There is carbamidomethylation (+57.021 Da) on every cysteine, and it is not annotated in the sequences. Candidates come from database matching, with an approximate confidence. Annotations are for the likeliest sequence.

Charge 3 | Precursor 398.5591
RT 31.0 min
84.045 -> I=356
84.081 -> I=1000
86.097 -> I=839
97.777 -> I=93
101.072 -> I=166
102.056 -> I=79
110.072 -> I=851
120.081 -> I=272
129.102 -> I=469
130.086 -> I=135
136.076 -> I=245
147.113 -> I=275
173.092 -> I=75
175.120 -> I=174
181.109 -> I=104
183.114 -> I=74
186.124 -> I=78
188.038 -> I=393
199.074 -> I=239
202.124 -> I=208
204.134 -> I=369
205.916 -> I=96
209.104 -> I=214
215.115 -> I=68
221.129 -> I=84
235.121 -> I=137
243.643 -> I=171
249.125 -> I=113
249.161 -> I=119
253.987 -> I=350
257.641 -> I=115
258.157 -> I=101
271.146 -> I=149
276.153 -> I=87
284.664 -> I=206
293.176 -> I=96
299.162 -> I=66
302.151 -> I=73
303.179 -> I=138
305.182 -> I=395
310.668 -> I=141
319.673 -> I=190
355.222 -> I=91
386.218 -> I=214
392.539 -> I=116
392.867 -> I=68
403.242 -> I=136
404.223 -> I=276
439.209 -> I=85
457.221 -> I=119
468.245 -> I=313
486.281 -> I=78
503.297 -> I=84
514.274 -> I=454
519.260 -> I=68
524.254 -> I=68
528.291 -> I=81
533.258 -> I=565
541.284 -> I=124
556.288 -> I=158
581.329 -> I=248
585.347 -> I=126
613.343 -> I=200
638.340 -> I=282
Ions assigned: 84.045 (immonium Q-NH3), 84.081 (immonium K-NH3), 86.097 (immonium L/I), 101.072 (immonium Q), 129.102 (y(1)-H2O), 130.086 (y(1)-NH3), 136.076 (immonium Y), 147.113 (y(1)), 186.124 (y(2)-H2O), 204.134 (y(2)), 249.125 (b(4)-NH3^2), 257.641 (b(4)^2), 258.157 (b(2)), 305.182 (y(3)), 386.218 (b(3)), 468.245 (y(4)), 486.281 (a(4)), 514.274 (b(4)), 581.329 (y(5)), 585.347 (a(5)), 613.343 (b(5))
Assignment: TRQQVLYTGK, almost certain
Monoisotopic mass: 1192.6564 Da
Bonds covered: 8 of 9
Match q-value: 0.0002
Observed mass: 1192.655 Da
Residues the ladder does not order: T1-R2
Probable co-eluting peptide: HATFVPHTAGR [z=3] - 175.120 (y(1)), 209.104 (b(2)), 303.179 (y(3)), 404.223 (y(4)), 457.221 (b(4)), 541.284 (y(5)), 556.288 (b(5)), 638.340 (y(6))

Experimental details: The material is from Arabidopsis thaliana. Immunoprecipitation and mass spectrometry of Pol IV complexes from Arabidopsis flowers. NRPD1-3xFLAG variants (wild type, CYC to AAA, YPMF to AAAA) were expressed in nrpd1-3 mutants to test association with CLSY proteins. Non-transgenic wild type controls were used for CLSY IPs. Sample conditions: material: flowers, immunoprecipitated. Digested with trypsin. Data acquired on Q Exactive.